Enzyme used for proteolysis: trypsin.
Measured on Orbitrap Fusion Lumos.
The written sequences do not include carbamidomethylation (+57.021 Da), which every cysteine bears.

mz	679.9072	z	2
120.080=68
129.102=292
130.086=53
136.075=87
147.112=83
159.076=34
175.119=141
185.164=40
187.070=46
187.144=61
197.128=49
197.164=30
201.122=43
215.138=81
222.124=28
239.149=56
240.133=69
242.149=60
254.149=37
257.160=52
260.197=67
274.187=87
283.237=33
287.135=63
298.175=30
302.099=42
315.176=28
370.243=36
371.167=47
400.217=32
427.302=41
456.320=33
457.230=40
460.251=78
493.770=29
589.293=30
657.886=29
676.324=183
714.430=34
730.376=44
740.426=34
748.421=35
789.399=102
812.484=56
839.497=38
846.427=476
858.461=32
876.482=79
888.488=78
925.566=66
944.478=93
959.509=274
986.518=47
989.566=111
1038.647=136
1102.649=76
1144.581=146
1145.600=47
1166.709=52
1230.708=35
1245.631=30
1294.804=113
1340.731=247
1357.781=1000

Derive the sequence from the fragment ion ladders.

In neutral form, the 2+ precursor at m/z 679.9072 has a mass of 1357.800 Da.

y series from the C-terminal end, starting value H2O + H+ (19.018):
y1 147.112: +128.094 = K
y2 260.197: +113.085 = L/I
y? 748.421: +488.224 = residues not identified by this step
y? 876.482: +128.061 = Q
y? 989.566: +113.084 = L/I
y? 1102.649: +113.083 = L/I
y? 1230.708: +128.059 = Q
Subtract the last y ion from the whole peptide (MH+): 128.10 = K

For the b series, read from the N-terminus and start from a proton (1.007):
b2 257.160: +256.153 = a gap that could be K + Q
b3 370.243: +113.083 = L/I
b? 740.426: +370.183 = residues not identified by this step
b? 839.497: +99.071 = V
b? 986.518: +147.021 = M(+15.99)
Remainder from the last b ion to MH+ minus water: 354.28 = residues not identified by this step

The complement of y 748.421 lies 129.03 from b 740.426: E
The complement of y 260.197 lies 113.10 from b 986.518: L/I

The matching sequence is KQLIQEVM[Oxidation]LLK, which has a calculated mass of 1357.800 Da. The ladders do not distinguish L from I.

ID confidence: 0.99
Peak identities: {"129.102": "y1-H2O", "130.086": "y1-NH3", "147.112": "y1", "239.149": "b2-H2O", "240.133": "b2-NH3", "257.160": "b2", "260.197": "y2", "370.243": "b3", "493.770": "b8++", "740.426": "b6", "748.421": "y6", "812.484": "y7-CH4SO", "839.497": "b7", "858.461": "y7-H2O", "876.482": "y7", "925.566": "y8-CH4SO", "986.518": "b8", "989.566": "y8", "1038.647": "y9-CH4SO", "1102.649": "y9", "1166.709": "y10-CH4SO", "1230.708": "y10"}